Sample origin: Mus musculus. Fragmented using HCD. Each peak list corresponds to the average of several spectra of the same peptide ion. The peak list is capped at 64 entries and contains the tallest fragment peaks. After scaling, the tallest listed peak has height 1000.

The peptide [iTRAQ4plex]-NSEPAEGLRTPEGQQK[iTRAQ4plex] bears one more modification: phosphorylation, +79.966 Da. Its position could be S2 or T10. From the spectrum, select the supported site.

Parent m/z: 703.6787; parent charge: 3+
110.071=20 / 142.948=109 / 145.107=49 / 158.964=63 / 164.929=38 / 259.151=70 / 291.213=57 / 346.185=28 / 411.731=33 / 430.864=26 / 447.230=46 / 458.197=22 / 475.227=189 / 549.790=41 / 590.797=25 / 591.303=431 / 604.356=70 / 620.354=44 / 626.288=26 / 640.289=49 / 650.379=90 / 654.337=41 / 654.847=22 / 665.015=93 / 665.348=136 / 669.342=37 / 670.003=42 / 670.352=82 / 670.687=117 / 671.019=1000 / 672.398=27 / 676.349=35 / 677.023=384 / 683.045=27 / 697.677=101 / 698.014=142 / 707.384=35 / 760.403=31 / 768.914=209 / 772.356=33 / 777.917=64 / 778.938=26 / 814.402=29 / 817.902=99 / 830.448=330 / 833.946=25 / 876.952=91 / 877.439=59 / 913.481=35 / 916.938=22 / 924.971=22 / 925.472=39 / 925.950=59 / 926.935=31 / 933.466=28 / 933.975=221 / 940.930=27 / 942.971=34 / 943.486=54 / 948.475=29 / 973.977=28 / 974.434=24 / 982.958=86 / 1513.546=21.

The modified site is T10, giving [iTRAQ4plex]-NSEPAEGLRT[Phospho]PEGQQK[iTRAQ4plex]. The ions b3 at 475.227, b9^2+ at 549.790 and y13^2+ at 817.902 fit T10 and not S2.

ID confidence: 0.99
Matched peaks: {"145.107": "whole tag", "259.151": "b1", "291.213": "y1", "346.185": "b2", "447.230": "a3", "458.197": "b3-NH3", "475.227": "b3", "549.790": "b9^2+", "591.303": "b10-H3PO4^2+", "604.356": "y4", "620.354": "y10-H3PO4^2+", "626.288": "b5-NH3", "640.289": "b10^2+", "669.342": "y10^2+", "671.019": "parent-H3PO4^3+", "697.677": "parent-H2O^3+", "698.014": "parent-NH3^3+", "768.914": "y13-H3PO4^2+", "772.356": "b6", "817.902": "y13^2+", "830.448": "y6", "876.952": "y15-H3PO4^2+", "877.439": "y15-H3PO4^2+ M+1", "913.481": "y7-H3PO4", "916.938": "y15-H2O^2+", "925.950": "y15^2+"}